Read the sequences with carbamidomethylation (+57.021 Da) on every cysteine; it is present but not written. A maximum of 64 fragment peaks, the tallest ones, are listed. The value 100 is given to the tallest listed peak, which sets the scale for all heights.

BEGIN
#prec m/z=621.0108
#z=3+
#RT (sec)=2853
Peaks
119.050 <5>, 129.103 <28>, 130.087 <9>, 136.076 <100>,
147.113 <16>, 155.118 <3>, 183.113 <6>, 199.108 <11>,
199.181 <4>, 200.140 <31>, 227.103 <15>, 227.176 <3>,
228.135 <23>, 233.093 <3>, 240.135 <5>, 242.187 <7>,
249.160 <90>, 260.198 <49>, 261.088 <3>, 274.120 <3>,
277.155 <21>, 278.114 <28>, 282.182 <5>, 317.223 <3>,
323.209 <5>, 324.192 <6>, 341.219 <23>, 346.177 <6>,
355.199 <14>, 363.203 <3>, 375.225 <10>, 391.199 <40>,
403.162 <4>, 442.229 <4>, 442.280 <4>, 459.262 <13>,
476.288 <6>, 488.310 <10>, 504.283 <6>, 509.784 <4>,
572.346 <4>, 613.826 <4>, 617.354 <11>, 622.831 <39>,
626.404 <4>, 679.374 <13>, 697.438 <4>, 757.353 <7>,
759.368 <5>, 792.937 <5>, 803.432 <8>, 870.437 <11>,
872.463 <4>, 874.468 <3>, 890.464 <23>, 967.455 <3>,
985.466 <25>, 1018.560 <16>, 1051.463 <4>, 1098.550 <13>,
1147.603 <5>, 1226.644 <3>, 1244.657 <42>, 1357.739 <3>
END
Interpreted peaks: y1 +K = 147.113, y2 +L = 260.198, y3 +D = 375.225, y4 +I = 488.310, y6 +WE = 803.432, y7 +S = 890.464, y8 +K = 1018.560, y8++ = 509.784, y9 +E = 1147.603, y11 +LP = 1357.739, y11++ = 679.374, y13++ +NL = 792.937, y14++ +Y = 874.468, b2 +LY = 277.155, b3 +N = 391.199, b4 +L = 504.283, y1-H2O = 129.103, y1-NH3 = 130.087, y2-H2O = 242.187, a2 = 249.160, a3 = 363.203, a4 = 476.288, internal PE-CO = 199.108, internal LL-CO = 199.181, internal NL-CO = 200.140, internal PE = 227.103, internal LL = 227.176, internal NL = 228.135, internal SW = 274.120, internal YN = 278.114, internal NLL = 341.219, internal PEK = 355.199, internal SWE = 403.162, internal PEKS = 442.229, internal PEKSWE = 757.353, imm. Y = 136.076
Peptide call: LYNLLPEKSWEIDLK (prob. 0.99)
PTMs: none
Elemental formula: C88H137N19O25
Precursor error: +3.9 ppm
Intensity explained: 73%
Backbone bonds with an ion: 12 of 14
Taxon: Homo sapiens
Observed mass: 1860.011 Da

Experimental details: The material is from Homo sapiens. Proteins were proteolysed with trypsin. MS/MS fragmentation: HCD.